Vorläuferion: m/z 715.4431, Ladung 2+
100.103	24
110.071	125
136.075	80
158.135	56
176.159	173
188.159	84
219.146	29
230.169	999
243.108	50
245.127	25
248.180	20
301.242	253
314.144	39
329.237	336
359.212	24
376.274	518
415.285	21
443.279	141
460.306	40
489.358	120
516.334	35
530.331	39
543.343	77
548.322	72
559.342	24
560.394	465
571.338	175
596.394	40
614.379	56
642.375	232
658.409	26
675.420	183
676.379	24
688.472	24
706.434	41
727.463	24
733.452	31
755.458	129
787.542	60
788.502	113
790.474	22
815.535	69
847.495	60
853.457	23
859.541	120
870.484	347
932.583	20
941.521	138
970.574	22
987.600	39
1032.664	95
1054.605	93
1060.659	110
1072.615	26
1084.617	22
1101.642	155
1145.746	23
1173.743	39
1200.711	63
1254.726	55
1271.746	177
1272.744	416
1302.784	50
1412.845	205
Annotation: 230.169 is intact tag | 243.108 is int. NQ | 301.242 is a1 | 314.144 is int. NQA | 329.237 is b1 | 376.274 is y1 | 415.285 is a2 | 443.279 is b2 | 489.358 is y2 | 543.343 is a3 | 560.394 is y3 | 571.338 is b3 | 614.379 is a4 | 642.375 is b4 | 675.420 is y4 | 706.434 is prec-H2O(2+) | 727.463 is a5 | 755.458 is b5 | 788.502 is y5 | 853.457 is b6-NH3 | 859.541 is y6 | 870.484 is b6 | 941.521 is b7 | 970.574 is y7-NH3 | 987.600 is y7 | 1054.605 is b8 | 1084.617 is y8-NH3 | 1101.642 is y8
ID: [TMT6plex]-VNQAIDALK[TMT6plex] (99%)
PTMs: a TMT 6/10/11-plex tag on the N-terminus and a TMT 6/10/11-plex tag on K9
Intensity explained: 66%
Cleavages seen: 8 of 8
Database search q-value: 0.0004
Species: Nematostella vectensis
Order not fixed by the main ion series: none

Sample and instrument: Source species: Nematostella vectensis. Sample details: material: decellularized mesoglea (extracellular matrix). enzyme=trypsin. Run on Q Exactive.